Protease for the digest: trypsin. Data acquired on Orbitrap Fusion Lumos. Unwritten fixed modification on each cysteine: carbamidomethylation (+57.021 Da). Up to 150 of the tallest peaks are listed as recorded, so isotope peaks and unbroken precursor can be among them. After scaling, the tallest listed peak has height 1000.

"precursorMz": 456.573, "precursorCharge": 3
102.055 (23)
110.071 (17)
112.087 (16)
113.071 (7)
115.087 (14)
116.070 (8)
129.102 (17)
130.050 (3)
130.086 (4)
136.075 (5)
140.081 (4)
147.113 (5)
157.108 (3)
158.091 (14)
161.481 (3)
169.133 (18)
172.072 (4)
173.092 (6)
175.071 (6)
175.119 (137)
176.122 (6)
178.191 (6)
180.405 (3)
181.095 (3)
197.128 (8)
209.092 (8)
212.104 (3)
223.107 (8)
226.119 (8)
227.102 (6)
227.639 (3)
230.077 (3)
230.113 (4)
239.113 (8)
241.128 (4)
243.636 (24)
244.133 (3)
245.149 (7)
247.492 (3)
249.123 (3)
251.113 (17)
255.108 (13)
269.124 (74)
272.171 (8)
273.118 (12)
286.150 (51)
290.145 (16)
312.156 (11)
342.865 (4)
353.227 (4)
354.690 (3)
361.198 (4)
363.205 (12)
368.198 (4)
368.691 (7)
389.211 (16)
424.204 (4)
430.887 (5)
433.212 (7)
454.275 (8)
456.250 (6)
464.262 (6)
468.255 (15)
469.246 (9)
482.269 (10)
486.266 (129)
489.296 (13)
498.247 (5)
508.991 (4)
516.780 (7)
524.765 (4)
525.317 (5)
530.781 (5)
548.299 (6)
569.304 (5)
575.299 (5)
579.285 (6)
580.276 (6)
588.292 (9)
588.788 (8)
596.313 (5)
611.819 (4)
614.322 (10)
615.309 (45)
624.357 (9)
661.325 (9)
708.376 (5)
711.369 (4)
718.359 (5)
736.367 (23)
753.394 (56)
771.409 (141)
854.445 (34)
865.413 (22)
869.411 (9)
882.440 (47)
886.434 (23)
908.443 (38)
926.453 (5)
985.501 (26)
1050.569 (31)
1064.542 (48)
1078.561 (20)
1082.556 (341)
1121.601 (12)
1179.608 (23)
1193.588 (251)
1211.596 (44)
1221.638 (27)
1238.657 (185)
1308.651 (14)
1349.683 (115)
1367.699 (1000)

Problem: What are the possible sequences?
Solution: ERPVDREPVDR, probability 99%

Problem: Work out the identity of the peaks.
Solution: parent = 1367.699, y9 = 1082.556, b10 = 1193.588, y10 = 1238.657, y6 = 771.409, y1 = 175.119, y4 = 486.266, b2-NH3 = 269.124, b6 = 753.394, b2 = 286.150, y9-H2O = 1064.542, b7 = 882.440, y5 = 615.309, a7 = 854.445, a9 = 1050.569, y10-NH3 = 1221.638, y8 = 985.501, y4++ = 243.636, b6-NH3 = 736.367, y7 = 886.434, a1 = 102.055, b7-NH3 = 865.413, b9 = 1078.561, int(PV-CO) = 169.133, y2 = 290.145, y3 = 389.211, Imm-R-NH3 = 112.087, y4-H2O = 468.255, y1-NH3 = 158.091, y2-NH3 = 273.118, int(PVD) = 312.156, b4 = 482.269, y7-NH3 = 869.411, b10-H2O++ = 588.292, int(PV) = 197.128, a4 = 454.275, b10-H2O++ 13C = 588.788, int(EP-H2O) = 209.092, b6-NH3++ = 368.691, b7-NH3++ = 433.212, b5-NH3 = 580.276, y1 13C = 176.122, b4-H2O = 464.262, int(EP) = 227.102, b5-H2O = 579.285, b9-H2O++ = 530.781, int(RPV) = 353.227, b6-H2O++ = 368.198, y1-H2O = 157.108

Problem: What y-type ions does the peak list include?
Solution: y1, y2, y3, y4, y5, y6, y7, y8, y9 and y10.

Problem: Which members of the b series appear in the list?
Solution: b2, b4, b6, b7, b9 and b10.

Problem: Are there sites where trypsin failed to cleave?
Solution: 1 found, after R6.